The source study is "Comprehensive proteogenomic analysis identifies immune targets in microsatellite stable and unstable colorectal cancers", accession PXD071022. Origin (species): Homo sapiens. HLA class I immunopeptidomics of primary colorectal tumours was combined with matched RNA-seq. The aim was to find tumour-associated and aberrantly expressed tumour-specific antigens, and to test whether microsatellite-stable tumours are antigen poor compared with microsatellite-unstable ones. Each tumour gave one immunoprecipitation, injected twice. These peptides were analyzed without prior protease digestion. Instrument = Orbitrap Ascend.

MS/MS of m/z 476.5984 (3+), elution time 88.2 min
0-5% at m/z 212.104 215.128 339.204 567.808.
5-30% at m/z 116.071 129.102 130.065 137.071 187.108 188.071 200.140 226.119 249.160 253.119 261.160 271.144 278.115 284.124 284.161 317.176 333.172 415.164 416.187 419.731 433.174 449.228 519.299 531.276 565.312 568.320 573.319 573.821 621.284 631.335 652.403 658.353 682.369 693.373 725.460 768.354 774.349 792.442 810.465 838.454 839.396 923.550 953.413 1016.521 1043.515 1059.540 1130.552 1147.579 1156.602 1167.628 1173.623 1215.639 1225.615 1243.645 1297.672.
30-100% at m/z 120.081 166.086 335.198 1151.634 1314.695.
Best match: IYNNIKNFVRF
Confidence: 99%
PTMs: none
Molecular formula: C68H102N18O16
Calculated monoisotopic mass: 1426.7721 Da
Error: +0.9 ppm
Backbone bonds with an ion: 8 of 10
From protein: Calcium-transporting ATPase type 2C member 1 (ATP2C1, P98194)
Organism: Homo sapiens
Peak assignments:
immonium F 120.081
y1 166.086
a2 249.160
internal YN 278.115
y5-NH3++ 333.172
y8++ 519.299
y9-NH3++ 567.808
y4 568.320
y5 682.369
y6 810.465
y7 923.550
y9 1151.634
y10-NH3 1297.672
y10 1314.695